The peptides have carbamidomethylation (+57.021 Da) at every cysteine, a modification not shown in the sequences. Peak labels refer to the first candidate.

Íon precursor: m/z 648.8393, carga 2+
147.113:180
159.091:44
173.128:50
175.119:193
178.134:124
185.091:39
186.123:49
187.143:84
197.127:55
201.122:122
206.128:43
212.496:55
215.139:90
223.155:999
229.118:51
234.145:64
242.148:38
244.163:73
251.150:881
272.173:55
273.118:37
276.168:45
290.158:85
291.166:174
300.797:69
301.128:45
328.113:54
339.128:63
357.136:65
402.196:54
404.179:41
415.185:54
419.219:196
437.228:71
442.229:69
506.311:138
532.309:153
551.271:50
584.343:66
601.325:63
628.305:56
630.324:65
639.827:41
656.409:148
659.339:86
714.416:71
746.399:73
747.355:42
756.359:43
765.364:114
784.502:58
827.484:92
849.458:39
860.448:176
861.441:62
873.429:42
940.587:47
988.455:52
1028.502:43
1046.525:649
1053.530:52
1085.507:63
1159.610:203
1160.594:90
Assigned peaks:
147.113,y1
234.145,y2
291.166,y3
419.219,y4
532.309,y5
746.399,y7
860.448,y8
1046.525,y9
1159.610,y10
251.150,b2
437.228,b3
551.271,b4
765.364,b6
402.196,y4-NH3
1028.502,y9-H2O
747.355,b6-H2O
223.155,a2
639.827,parent-H2O(2+)
242.148,int LQ
273.118,int QGS
301.128,int WN
442.229,int NVDL
159.091,immonium W
Sequence: HLWNVDLQGSK - 0.99
Elemental formula: C58H89N17O17
Error: +1.4 ppm
Matched intensity: 60%
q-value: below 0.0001
Observed mass: 1295.664 Da
Probable co-eluting peptide: DLEGVKPAVLTR [z=2] - y1 175.119, b2 229.118, y2 276.168, b4 415.185, y6 656.409, y7 784.502, y9 940.587

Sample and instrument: The sample is from Rattus norvegicus. Sample conditions: strain: Sprague-Dawley; material: liver; treatment: disulfiram; dose: 100 mg/kg body weight; medium: standard diet; time: 12 weeks. Proteins were proteolysed with trypsin. These are HCD spectra acquired on Q Exactive.